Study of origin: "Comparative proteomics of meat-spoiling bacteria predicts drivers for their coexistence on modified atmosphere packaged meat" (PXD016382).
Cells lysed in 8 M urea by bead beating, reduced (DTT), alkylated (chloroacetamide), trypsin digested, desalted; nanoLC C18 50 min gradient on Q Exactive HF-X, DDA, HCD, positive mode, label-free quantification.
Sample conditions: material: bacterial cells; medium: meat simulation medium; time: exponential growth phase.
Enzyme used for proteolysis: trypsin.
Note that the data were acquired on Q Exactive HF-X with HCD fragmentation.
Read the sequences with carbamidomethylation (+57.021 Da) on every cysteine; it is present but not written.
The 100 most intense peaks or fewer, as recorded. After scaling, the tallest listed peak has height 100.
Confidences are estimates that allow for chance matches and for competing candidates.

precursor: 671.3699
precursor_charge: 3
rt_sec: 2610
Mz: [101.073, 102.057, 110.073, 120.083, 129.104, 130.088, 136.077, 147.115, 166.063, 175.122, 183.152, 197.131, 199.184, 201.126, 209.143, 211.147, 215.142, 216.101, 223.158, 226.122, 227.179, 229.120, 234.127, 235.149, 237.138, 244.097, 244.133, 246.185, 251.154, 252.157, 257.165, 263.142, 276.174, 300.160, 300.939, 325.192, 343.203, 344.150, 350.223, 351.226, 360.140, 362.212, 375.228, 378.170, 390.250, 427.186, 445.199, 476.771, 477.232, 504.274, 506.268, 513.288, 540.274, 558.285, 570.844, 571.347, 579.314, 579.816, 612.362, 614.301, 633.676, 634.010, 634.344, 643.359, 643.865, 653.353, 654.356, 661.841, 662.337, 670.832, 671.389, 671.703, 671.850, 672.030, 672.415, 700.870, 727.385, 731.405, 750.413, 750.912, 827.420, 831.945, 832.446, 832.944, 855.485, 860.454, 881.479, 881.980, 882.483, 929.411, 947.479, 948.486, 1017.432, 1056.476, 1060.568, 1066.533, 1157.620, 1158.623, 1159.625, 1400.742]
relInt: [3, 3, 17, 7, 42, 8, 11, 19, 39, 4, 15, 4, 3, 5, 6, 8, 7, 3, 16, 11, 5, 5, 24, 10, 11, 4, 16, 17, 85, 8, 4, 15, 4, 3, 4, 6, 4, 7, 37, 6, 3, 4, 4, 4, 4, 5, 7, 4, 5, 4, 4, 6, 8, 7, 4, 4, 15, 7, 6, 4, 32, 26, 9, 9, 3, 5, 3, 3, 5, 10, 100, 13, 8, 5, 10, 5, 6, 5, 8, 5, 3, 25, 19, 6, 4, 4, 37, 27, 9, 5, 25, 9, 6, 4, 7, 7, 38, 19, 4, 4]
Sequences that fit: {"IHVYVDKPISENLEEVK": 0.99}
PTMs: none
Precursor error: +12.5 ppm
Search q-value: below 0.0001
Measured neutral mass: 2011.088 Da
Order taken from the database: N12-L13
Peaks accounted for: b2 (251.154), y1-H2O (129.104), y10 (1157.620), b3 (350.223), y15++ (881.479), y16+++ (633.676), y15++ 13C (881.980), y16+++ 13C (634.010), y14++ (831.945), y8 (947.479), y14++ 13C (832.446), y10 13C (1158.623), y1 (147.115), y2 (246.185), imm H (110.073), a2 (223.158), internal DK (244.133), internal VY (263.142), internal PI-CO (183.152), y10++ (579.314), internal HV (237.138), imm Y (136.077), internal VY-CO (235.149), y11++ (643.359), y15++ 13C2 (882.483), y16+++ 13C2 (634.344), y8 13C (948.486), y1-NH3 (130.088), y13++ (750.413), b2 13C (252.157), internal PI (211.147), y9 (1060.568), y10++ 13C (579.816), b4 (513.288), y14++ 13C2 (832.944), b5 (612.362), internal HV-CO (209.143), b6 (727.385), b3 13C (351.226), internal EV (229.120), y6 (731.405), y12++ (700.870), internal IS (201.126), y13++ 13C (750.912), y7 (860.454), y3 (375.228), y4 (504.274), b7 (855.485), b8++ (476.771), internal EN (244.097), y12 (1400.742), internal YVD (378.170), internal YVDK (506.268), internal VDK (343.203), y10 13C2 (1159.625), internal VYV (362.212), imm E (102.057), internal EN-CO (216.101), internal PISENL (654.356), y11++ 13C (643.865)